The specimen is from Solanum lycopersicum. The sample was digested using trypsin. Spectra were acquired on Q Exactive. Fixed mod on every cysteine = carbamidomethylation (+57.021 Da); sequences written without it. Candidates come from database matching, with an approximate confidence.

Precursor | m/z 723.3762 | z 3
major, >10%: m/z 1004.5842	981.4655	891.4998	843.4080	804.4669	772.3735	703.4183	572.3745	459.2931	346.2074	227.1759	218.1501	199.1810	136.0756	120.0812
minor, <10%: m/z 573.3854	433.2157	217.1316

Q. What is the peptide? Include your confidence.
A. LLEDATEASSFISTMIIQAK
Conf.: very strong

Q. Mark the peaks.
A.
218.1501	y2
346.2074	y3
459.2931	y4
572.3745	y5
703.4183	y6
804.4669	y7
891.4998	y8
1004.5842	y9
227.1759	b2
772.3735	b7
843.4080	b8
199.1810	a2
433.2157	internal ISTM
120.0812	imm(F)

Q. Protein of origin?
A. Complex 1 LYR protein domain-containing protein (LOC101246960, A0A3Q7I7D6), residues 57 to 76.

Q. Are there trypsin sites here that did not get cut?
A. None present.